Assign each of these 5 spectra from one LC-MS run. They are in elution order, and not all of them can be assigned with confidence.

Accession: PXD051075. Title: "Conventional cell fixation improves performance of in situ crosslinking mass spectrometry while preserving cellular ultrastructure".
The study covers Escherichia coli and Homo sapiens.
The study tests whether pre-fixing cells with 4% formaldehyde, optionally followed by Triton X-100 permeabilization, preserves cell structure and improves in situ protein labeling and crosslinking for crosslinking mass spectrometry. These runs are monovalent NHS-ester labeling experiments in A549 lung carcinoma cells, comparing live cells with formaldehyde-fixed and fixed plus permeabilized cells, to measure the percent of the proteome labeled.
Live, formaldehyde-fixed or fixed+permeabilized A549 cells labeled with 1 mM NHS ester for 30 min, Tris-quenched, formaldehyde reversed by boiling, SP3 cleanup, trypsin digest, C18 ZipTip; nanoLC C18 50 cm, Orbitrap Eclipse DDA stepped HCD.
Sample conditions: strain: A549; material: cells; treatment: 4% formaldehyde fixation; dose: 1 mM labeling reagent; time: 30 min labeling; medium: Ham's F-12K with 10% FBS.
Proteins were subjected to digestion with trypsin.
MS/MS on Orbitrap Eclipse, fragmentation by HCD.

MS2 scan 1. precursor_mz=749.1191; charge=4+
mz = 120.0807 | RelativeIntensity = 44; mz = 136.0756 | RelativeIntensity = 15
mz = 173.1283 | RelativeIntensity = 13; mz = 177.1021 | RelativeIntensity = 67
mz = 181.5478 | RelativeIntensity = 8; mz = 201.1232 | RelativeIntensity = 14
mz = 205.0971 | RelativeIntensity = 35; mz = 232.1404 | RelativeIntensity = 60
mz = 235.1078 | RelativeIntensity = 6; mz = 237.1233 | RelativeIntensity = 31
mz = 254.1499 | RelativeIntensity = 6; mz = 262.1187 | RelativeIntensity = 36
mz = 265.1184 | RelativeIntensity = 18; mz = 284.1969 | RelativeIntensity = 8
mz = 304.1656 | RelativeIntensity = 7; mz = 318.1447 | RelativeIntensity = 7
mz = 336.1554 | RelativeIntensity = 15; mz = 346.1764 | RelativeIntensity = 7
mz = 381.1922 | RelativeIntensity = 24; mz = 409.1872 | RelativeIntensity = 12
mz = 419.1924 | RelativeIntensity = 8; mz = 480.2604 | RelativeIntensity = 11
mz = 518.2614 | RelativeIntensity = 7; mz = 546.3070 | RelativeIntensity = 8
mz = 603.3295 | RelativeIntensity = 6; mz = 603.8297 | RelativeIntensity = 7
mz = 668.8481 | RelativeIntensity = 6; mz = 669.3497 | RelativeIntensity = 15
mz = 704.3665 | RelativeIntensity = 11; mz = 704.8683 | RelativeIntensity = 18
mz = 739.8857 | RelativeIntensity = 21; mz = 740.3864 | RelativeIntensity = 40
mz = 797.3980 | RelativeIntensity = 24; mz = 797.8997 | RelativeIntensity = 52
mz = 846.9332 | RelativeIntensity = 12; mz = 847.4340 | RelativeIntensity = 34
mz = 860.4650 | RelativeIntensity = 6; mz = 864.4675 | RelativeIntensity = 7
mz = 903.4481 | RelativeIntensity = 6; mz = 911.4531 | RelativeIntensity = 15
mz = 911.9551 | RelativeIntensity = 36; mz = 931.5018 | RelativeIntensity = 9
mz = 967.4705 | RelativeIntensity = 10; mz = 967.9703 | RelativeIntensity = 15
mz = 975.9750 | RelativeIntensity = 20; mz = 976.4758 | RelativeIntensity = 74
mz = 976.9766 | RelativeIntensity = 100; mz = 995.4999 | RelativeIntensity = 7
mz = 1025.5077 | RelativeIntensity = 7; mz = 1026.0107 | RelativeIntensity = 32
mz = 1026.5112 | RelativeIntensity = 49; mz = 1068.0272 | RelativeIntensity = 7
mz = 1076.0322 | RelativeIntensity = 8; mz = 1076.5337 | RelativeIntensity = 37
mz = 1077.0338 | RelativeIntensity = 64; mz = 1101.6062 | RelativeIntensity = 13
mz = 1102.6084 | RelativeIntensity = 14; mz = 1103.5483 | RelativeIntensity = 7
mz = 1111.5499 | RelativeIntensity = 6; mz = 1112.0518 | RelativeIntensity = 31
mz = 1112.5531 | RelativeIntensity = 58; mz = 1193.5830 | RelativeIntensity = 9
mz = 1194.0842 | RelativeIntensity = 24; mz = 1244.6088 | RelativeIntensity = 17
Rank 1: GFGFVTYATVEEVDAAMNARPHK(prop)VDGR [85%] / something else [15%]
Modified residues: propionylation on K23 | Error: -0.9 ppm | Precursor neutral mass: 2992.447 Da
Ion assignments: imm. F 120.0807; imm. Y 136.0756; a2 177.1021; b2 205.0971; y2 232.1404; b3 262.1187; internal GFV 304.1656; internal TYA-H2O 318.1447; internal TYA 336.1554; a4 381.1922; b4 409.1872; y9^2+ 546.3070; y10^2+ 603.3295; y10^2+ 13C 603.8297; y11^2+ 668.8481; y12^2+ 704.3665; y12^2+ 13C 704.8683; y13^2+ 739.8857; y14^2+ 797.3980; y15^2+ 846.9332; y7-NH3 847.4340; y7 864.4675; y16^2+ 911.4531; y17-NH3^2+ 967.4705; y17-NH3^2+ 13C 967.9703; y17^2+ 975.9750; y18^2+ 1025.5077; y19^2+ 1076.0322; y20^2+ 1111.5499

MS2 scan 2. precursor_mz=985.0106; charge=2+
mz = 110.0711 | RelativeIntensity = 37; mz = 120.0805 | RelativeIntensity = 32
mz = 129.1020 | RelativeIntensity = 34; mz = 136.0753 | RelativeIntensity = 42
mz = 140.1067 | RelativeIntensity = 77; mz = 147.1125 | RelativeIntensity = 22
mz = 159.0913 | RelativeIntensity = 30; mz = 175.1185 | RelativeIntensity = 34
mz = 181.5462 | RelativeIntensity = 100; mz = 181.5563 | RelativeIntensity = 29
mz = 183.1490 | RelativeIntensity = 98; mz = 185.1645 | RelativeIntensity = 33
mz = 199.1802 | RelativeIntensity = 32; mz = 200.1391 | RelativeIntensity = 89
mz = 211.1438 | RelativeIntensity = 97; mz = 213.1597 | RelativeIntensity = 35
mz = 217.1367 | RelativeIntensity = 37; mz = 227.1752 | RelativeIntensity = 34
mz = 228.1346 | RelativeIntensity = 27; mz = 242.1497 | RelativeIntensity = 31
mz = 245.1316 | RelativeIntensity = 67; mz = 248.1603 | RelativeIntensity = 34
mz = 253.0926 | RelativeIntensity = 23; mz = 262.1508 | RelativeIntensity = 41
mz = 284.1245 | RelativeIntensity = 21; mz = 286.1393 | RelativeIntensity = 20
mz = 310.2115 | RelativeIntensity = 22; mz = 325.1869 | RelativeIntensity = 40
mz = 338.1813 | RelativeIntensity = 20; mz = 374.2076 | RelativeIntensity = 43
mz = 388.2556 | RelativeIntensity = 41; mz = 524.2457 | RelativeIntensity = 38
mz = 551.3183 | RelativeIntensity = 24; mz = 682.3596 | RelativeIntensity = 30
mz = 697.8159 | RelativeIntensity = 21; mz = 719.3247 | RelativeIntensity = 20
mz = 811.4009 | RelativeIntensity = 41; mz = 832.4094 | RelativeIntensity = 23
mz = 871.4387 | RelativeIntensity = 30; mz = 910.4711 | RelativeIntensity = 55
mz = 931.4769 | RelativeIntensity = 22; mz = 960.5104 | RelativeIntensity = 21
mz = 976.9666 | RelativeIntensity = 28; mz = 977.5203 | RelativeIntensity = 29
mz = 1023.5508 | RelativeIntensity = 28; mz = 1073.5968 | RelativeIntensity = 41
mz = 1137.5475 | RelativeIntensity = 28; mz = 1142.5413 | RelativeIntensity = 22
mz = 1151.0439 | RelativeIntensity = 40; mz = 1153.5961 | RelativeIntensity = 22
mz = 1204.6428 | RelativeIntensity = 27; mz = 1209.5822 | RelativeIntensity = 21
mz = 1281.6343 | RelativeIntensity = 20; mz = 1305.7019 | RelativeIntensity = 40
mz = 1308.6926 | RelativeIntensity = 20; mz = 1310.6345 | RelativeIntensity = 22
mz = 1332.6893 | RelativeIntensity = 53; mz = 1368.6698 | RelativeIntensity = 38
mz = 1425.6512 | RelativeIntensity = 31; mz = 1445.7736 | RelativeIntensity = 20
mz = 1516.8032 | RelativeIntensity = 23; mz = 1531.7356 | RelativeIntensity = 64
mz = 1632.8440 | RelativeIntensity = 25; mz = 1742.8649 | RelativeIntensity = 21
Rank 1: SLHDALC(cam)VLAQTVK(prop)DSR [35%] / something else [65%]
Precursor neutral mass: 1968.007 Da
Ion assignments: imm. H 110.0711; y1 175.1185; y2 262.1508; b3 338.1813; b5 524.2457; y8 960.5104; y9 1073.5968; y11 1332.6893; y12 1445.7736; y13 1516.8032

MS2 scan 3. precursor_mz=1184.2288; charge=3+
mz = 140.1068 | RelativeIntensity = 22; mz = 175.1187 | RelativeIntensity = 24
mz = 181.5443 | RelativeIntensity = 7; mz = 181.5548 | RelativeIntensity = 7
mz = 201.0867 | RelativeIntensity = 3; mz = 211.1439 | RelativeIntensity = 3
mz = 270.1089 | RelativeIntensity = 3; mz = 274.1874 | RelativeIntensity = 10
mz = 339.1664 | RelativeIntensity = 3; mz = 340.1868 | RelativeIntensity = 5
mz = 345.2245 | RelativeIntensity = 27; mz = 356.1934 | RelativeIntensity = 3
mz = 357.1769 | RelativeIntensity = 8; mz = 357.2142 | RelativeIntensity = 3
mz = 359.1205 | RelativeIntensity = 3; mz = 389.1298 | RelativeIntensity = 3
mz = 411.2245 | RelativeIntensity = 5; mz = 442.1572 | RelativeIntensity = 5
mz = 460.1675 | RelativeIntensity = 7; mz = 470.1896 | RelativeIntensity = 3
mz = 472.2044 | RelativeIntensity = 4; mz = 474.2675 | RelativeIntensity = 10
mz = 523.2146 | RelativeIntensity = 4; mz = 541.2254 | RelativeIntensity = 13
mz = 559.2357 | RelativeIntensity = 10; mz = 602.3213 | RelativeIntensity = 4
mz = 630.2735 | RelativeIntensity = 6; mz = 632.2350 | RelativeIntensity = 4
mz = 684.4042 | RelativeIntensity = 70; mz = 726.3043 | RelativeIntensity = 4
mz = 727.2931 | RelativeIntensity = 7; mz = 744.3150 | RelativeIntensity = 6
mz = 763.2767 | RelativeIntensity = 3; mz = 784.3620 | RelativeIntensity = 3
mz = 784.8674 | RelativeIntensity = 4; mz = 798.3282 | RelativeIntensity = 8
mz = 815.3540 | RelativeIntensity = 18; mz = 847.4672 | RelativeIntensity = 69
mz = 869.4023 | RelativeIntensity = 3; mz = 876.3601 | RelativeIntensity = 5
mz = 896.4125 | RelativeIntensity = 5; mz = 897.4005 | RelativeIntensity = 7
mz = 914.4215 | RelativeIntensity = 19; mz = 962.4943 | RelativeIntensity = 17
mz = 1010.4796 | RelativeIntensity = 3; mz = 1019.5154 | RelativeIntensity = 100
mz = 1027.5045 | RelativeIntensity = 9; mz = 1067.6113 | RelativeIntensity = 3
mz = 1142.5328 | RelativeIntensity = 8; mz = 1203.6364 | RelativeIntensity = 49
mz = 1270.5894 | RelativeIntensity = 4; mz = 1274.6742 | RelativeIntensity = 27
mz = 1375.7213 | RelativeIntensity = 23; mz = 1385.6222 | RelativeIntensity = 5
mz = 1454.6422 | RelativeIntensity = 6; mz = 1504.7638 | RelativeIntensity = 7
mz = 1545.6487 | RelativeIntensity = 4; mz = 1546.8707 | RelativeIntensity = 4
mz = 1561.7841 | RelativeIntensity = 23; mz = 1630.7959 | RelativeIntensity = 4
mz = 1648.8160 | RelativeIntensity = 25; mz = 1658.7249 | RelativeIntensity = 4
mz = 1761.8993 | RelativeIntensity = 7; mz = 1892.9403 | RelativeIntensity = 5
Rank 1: AEGSDVANAVLDGADC(cam)IMLSGETAK(prop)GDYPLEAVR [90%]
Modified residues: carbamidomethylation on C16 and propionylation on K25 | Error: +1.2 ppm | From protein: Pyruvate kinase PKM (PKM, P14618) | Precursor neutral mass: 3549.665 Da
Ion assignments: y1 175.1187; b2 201.0867; internal PL 211.1439; y2 274.1874; internal PLE 340.1868; y3 345.2245; internal VANA 356.1934; internal K(prop)GD 357.1769; internal TAK(prop) 357.2142; internal DGAD 359.1205; internal EGSD 389.1298; internal PLEA 411.2245; b5-H2O 442.1572; b5 460.1675; y4 474.2675; b6-H2O 541.2254; b6 559.2357; y10^2+ 602.3213; b7 630.2735; y6 684.4042; b8-H2O 726.3043; b8-NH3 727.2931; b8 744.3150; b9-NH3 798.3282; b9 815.3540; y7 847.4672; b10-H2O 896.4125; b10-NH3 897.4005; b10 914.4215; y8 962.4943; b11-NH3 1010.4796; y9 1019.5154; b11 1027.5045; b12 1142.5328; y10 1203.6364; b14 1270.5894; y11 1274.6742; y12 1375.7213; b15 1385.6222; y13 1504.7638; b16 1545.6487; y14 1561.7841; y15-H2O 1630.7959; y15 1648.8160; b17 1658.7249; y16 1761.8993; y17 1892.9403

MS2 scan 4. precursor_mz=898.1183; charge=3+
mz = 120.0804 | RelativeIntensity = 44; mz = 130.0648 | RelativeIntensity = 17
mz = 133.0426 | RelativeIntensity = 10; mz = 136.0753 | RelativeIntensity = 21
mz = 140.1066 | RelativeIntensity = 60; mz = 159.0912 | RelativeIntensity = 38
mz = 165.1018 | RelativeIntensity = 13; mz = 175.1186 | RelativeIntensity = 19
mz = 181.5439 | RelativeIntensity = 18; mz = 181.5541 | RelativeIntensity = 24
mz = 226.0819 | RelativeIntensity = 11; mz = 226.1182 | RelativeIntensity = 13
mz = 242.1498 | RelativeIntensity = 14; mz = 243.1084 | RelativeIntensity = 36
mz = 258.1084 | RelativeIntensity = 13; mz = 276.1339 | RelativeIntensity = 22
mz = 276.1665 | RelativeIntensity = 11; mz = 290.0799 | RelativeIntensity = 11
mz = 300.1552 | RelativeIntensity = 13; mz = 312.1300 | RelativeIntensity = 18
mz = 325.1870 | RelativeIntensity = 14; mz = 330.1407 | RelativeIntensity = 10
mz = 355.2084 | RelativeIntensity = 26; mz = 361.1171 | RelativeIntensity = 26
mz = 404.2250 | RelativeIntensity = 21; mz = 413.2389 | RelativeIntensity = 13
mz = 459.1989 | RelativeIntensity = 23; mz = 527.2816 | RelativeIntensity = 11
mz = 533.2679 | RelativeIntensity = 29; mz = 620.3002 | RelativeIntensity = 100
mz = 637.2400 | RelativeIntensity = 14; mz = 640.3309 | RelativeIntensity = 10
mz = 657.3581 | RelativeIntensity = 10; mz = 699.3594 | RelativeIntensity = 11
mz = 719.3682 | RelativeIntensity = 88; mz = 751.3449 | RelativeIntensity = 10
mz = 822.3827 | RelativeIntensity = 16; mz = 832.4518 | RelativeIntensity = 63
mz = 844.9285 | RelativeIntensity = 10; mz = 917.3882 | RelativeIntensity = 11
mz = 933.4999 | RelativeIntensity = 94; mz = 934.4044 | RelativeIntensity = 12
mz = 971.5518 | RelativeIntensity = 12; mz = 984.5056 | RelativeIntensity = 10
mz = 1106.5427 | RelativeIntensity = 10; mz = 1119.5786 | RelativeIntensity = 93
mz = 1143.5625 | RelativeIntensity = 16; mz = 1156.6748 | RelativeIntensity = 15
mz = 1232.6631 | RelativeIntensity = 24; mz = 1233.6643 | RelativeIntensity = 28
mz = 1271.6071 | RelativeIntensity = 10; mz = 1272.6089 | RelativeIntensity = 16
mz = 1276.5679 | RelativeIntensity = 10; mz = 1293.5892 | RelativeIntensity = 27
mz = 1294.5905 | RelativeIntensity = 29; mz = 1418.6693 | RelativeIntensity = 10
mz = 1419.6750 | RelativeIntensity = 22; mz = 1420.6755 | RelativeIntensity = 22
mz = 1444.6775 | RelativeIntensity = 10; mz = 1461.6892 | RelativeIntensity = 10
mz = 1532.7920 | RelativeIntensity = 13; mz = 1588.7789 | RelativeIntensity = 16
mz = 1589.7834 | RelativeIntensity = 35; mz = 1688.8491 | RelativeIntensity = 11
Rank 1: NQSFC(cam)PTVNLDK(prop)LWTLVSEQTR [90%]
Modified residues: carbamidomethylation on C5 and propionylation on K12 | Error: +0.2 ppm | From protein: Large ribosomal subunit protein uL15 (RPL27A, P46776) | Precursor neutral mass: 2691.333 Da
Ion assignments: imm. F 120.0804; imm. C(cam) 133.0426; imm. W 159.0912; y1 175.1186; b2-NH3 226.0819; b2 243.1084; internal EQ 258.1084; y2 276.1665; internal DK(prop) 300.1552; b3-H2O 312.1300; b3 330.1407; y3 404.2250; internal LDK(prop) 413.2389; b4-H2O 459.1989; internal NLDK(prop) 527.2816; y4 533.2679; y5 620.3002; b5 637.2400; internal PTVNLD 640.3309; y6 719.3682; y7 832.4518; b8-NH3 917.3882; y8 933.4999; b8 934.4044; y9 1119.5786; y10 1232.6631; y10 13C 1233.6643; b11 1276.5679

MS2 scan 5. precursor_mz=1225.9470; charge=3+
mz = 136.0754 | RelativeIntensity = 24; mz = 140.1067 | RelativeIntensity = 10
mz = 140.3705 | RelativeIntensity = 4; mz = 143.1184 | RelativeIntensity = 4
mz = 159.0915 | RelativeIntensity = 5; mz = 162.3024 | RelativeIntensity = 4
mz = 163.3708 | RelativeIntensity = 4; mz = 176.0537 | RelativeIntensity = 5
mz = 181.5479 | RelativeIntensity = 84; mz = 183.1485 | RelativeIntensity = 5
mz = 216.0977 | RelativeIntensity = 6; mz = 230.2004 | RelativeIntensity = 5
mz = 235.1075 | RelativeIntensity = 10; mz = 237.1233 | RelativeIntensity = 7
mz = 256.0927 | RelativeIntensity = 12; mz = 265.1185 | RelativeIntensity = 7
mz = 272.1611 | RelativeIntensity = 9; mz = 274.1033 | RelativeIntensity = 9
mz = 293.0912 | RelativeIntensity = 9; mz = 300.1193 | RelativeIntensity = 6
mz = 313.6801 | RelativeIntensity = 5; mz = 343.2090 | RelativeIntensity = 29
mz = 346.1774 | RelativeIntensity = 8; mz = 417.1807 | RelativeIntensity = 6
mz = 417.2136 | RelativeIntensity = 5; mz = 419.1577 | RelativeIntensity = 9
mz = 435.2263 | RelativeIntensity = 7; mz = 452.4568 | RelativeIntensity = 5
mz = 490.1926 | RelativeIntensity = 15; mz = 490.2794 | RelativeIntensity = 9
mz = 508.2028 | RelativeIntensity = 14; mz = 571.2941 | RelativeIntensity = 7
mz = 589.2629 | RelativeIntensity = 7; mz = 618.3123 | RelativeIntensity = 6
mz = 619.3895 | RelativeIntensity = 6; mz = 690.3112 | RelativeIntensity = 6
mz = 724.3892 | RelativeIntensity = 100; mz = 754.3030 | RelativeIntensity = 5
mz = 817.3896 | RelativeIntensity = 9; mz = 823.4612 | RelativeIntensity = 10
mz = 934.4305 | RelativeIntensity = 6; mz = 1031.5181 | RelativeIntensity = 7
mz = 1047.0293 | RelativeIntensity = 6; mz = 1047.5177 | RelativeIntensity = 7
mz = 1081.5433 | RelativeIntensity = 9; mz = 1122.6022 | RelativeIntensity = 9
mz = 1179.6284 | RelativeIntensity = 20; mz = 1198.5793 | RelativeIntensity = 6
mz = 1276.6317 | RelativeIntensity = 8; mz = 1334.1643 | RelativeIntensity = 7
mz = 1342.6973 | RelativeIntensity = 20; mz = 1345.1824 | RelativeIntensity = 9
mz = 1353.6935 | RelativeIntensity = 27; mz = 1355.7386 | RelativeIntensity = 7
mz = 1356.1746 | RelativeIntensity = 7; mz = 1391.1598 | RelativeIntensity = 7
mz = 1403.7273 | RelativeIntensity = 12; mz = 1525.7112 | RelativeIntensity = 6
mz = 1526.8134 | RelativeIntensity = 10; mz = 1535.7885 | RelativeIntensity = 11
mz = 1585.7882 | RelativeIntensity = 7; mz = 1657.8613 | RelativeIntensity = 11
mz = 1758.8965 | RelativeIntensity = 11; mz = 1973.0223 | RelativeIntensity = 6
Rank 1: DGTYAVTYVPLTAGMYTLTMK(prop)YGGELVPHFPAR [40%] / something else [60%]
Precursor neutral mass: 3674.819 Da
Ion assignments: imm. Y 136.0754; internal YA 235.1075; internal TY-CO 237.1233; b3-H2O 256.0927; internal TY 265.1185; internal AVT 272.1611; b3 274.1033; y3 343.2090; internal LTM 346.1774; internal TMK(prop) 417.2136; b4-H2O 419.1577; internal TYAV 435.2263; b5-H2O 490.1926; y4 490.2794; b5 508.2028; internal PLTAGM 571.2941; b6-H2O 589.2629; b7-H2O 690.3112; y6 724.3892; y7 823.4612; y10 1122.6022; y11 1179.6284; y12 1342.6973; y24-NH3^2+ 1345.1824; y24^2+ 1353.6935; y13 1526.8134; y14 1657.8613; y15 1758.8965; y17 1973.0223